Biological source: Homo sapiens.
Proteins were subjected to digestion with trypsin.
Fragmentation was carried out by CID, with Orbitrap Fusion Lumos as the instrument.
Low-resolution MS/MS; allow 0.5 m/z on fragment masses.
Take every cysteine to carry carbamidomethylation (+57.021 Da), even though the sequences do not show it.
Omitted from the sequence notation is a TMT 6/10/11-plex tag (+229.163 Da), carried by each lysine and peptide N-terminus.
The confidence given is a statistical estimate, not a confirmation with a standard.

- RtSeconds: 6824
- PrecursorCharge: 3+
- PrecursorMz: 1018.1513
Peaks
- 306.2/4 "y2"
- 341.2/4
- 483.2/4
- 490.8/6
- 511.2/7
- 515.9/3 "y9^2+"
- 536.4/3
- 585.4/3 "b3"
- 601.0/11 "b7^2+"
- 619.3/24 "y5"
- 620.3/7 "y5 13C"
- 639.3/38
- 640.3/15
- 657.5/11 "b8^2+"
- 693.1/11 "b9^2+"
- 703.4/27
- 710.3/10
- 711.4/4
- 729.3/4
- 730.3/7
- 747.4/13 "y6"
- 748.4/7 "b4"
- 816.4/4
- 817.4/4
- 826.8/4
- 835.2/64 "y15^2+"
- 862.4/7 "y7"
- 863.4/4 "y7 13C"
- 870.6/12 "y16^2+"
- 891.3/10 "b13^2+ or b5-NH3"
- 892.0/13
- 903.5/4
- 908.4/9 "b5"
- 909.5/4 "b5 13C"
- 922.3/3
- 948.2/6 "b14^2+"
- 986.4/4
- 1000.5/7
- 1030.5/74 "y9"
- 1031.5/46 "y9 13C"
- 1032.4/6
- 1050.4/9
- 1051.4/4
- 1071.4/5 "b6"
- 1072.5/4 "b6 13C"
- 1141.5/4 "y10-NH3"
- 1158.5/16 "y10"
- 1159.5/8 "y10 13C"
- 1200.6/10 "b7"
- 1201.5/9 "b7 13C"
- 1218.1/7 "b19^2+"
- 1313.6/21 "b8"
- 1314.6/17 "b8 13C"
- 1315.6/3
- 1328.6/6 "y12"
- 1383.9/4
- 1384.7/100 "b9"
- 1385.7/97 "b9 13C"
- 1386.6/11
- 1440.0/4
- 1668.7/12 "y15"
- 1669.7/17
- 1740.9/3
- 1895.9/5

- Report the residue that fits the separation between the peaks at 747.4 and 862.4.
  The match is aspartate (D): gap 115.0, residue mass 115.0.

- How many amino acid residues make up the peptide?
  24 residues long.

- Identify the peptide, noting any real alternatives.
  VQQYCYELAPDQGLQPADQPTDMR 0.99

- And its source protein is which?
  Protein lin-9 homolog (LIN9, Q5TKA1), residues 409 to 432.

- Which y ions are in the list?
  y2, y5, y6, y7, y9, y10, y12, y15 and y16.

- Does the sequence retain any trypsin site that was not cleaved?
  Missed cleavages: none.

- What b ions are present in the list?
  b3, b4, b5, b6, b7, b8, b9, b14 and b19.